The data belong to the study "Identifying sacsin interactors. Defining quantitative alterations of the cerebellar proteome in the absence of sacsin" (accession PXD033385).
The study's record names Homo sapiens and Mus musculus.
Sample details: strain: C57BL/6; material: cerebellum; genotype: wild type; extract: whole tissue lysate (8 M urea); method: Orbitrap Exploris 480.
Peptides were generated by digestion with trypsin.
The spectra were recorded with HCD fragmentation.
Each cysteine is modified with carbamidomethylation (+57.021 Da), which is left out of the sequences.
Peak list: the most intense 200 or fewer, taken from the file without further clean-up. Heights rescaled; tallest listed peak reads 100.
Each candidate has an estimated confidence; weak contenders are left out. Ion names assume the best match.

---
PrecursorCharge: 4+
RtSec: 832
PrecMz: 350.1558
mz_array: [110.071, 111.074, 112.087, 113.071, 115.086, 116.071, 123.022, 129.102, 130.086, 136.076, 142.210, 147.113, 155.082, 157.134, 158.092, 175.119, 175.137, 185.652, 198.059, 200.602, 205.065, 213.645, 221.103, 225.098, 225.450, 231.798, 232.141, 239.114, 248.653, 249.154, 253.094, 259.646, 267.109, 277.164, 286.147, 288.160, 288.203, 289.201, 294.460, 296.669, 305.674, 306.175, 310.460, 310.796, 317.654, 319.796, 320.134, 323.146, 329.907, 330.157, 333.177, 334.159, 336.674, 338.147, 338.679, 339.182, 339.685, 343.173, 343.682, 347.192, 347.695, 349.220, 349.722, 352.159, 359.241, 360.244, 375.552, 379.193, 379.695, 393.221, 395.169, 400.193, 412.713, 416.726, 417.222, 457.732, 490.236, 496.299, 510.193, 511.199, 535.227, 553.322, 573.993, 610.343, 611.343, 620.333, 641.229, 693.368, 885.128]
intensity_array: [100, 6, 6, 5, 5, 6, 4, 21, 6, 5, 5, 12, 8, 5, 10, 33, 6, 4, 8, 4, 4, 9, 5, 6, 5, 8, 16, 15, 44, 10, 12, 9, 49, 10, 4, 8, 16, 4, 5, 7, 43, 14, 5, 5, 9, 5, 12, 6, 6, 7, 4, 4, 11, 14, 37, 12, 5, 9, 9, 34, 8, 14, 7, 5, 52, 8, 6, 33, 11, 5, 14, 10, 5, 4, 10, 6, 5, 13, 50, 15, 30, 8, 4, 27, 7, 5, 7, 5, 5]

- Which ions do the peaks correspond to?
  110.07 = imm H, 359.24 = y(3)+, 510.19 = b(5)+, 267.11 = b(2)+, 248.65 = y(4)++, 305.67 = y(6)++, 347.19 = y(7)-CH4SO++, 175.12 = y(1)+, 379.19 = y(7)++, 610.34 = y(6)+, 288.20 = y(2)+, 511.20 = b(5)+ isotope, 239.11 = a(2)+, 395.17 = b(4)+, 338.15 = b(3)+, 306.18 = y(6)++ isotope, 496.30 = y(4)+, 320.13 = b(3)-H2O+, 379.70 = y(7)++ isotope, 277.16 = y(5)++, 249.15 = y(4)++ isotope, 158.09 = y(1)-NH3+, 553.32 = y(5)+, 347.70 = y(7)-CH4SO++ isotope, 360.24 = y(3)+ isotope, 641.23 = b(6)+, 611.34 = y(6)+ isotope, 111.07 = imm H isotope, 323.15 = internal GGHA, 112.09 = imm R-NH3, 334.16 = p-CH4SO++++, 205.07 = internal M(+15.99)G

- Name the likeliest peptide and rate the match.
  HEAGDMM(+15.99)GGHAIR
Confidence: 0.98

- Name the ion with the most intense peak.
  m/z 110.071, ion imm H, the immonium ion of histidine.

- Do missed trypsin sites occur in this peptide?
  No missed sites.

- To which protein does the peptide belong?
  Cathepsin B (Ctsb, P10605, Mus musculus), residues 269 to 281.